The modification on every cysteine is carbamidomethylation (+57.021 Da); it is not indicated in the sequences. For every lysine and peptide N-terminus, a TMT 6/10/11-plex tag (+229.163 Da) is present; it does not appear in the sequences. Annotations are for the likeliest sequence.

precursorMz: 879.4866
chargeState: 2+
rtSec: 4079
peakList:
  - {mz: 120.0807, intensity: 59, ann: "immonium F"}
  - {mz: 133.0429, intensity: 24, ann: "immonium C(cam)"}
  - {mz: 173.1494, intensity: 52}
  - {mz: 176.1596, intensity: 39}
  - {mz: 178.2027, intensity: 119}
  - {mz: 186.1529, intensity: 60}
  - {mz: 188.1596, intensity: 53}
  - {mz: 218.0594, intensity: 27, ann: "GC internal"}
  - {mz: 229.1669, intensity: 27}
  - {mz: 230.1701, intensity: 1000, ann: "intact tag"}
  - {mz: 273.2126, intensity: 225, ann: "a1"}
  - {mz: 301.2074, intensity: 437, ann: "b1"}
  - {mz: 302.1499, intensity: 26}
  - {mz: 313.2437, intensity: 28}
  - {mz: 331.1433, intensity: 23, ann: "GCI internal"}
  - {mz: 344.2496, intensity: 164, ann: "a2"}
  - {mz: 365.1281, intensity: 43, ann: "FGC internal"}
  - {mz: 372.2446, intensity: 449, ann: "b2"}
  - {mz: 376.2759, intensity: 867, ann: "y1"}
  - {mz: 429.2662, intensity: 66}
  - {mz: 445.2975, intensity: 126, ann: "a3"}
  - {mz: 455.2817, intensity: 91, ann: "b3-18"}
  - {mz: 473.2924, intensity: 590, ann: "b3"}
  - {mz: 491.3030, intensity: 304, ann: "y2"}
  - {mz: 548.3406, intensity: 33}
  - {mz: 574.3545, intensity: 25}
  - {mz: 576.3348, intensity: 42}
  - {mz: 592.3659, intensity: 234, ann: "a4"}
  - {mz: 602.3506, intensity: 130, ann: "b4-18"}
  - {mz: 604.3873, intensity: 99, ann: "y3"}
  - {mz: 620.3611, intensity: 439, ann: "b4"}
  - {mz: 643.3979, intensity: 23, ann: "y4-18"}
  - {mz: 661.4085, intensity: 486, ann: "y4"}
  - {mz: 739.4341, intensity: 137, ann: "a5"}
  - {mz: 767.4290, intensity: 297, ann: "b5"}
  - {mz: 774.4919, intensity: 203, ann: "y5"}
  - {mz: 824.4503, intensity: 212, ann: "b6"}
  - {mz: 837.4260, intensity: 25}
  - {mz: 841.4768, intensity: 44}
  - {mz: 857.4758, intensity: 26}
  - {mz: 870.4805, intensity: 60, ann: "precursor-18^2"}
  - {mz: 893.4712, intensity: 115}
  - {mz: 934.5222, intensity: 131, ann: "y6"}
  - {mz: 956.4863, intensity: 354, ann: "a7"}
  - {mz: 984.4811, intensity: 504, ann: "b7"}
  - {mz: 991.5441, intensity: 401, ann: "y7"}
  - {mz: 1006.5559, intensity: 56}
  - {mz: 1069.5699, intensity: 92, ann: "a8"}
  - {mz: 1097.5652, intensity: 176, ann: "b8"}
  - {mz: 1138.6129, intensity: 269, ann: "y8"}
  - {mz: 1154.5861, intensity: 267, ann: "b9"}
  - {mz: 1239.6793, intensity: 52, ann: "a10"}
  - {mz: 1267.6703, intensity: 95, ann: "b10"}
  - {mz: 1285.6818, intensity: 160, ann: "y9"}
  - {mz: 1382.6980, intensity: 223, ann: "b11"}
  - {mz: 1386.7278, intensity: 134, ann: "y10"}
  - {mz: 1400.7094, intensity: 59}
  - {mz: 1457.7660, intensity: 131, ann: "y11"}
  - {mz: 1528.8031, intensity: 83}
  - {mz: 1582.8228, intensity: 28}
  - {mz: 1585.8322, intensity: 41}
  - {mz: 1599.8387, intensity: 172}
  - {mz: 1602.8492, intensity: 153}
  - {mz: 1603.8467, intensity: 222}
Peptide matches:
* AATFFGCIGIDK - confident
Modifications: only the fixed ones; Molecular formula: C75[13C]8H130N16[15N]2O21S; Theoretical neutral mass: 1756.9588 Da; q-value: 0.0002; Protein: Adenosine kinase (Adk, P55264); Protein positions: 99-110; Neutral mass: 1756.959 Da

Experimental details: Organism(s): Mus musculus. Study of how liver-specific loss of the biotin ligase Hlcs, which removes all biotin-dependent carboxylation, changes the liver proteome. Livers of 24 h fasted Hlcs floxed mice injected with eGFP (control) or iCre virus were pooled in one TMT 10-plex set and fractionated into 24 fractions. Recorded for this sample: run type: fraction series; material: liver; genotype: Hlcs floxed; time: 24 h fasted; tmt mix: eGFP-injected control and iCre-injected Hlcs liver knockout; fraction: 12. Proteolytic enzyme: trypsin. The instrument in this experiment was Orbitrap Fusion Lumos; ions were fragmented by HCD.